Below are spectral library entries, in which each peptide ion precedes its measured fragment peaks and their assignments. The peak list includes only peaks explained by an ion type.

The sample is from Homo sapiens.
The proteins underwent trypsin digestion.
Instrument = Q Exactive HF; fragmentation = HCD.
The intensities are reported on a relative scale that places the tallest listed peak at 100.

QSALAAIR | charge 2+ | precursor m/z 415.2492
60.045  4.15 imm S
84.045  9.94 imm Q-NH3
86.097  100.00 imm L/I
101.071  12.73 a1
157.134  12.04 internal AL-CO
158.091  2.84 y1-NH3
175.119  23.34 y1
185.129  6.54 internal AL
188.103  5.85 a2
198.088  13.75 b2-H2O
199.072  3.81 b2-NH3
216.098  5.65 b2
256.167  2.89 internal ALA
269.125  5.95 b3-H2O
270.106  2.55 b3-NH3
271.177  4.85 y2-NH3
272.186  3.08 y5++
287.135  3.30 b3
288.204  8.51 y2
342.214  2.53 y3-NH3
359.241  26.95 y3
383.193  5.66 b4-NH3
406.243  56.05 parent-H2O++
430.278  59.33 y4
524.284  3.70 b6-H2O
543.362  21.00 y5
614.399  23.77 y6
701.431  7.68 y7
Est. probability: 99%